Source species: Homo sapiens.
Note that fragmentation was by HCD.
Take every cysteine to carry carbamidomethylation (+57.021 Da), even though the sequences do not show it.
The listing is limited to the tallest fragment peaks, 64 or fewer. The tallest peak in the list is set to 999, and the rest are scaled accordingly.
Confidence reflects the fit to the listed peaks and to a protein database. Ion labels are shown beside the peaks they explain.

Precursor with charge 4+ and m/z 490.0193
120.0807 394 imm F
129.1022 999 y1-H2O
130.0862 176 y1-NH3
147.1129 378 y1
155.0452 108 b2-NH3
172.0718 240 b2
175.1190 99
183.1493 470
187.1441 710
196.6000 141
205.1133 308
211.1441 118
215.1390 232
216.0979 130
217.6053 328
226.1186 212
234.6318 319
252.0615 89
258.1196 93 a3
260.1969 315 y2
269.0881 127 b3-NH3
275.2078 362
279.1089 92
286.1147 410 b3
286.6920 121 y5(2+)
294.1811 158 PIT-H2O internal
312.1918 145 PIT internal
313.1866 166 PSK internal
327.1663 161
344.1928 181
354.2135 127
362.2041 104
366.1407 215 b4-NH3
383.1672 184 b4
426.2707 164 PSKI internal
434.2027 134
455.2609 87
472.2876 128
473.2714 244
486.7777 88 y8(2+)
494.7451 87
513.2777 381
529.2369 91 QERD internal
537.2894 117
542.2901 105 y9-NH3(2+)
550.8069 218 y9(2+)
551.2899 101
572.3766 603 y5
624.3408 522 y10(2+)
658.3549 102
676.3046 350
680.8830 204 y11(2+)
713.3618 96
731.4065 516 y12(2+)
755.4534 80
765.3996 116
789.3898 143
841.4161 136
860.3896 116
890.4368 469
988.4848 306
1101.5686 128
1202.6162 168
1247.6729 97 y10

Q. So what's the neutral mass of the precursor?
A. 1956.048 Da; that is (m/z − 1.00728) times 4.

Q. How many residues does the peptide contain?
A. 17 residues long.

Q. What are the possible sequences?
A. NGNPITIFQERDPSKIK
Probability: 99%

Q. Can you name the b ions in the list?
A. b2, b3 and b4.

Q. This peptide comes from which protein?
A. Glyceraldehyde-3-phosphate dehydrogenase (GAPDH, P04406), residues 70 to 86.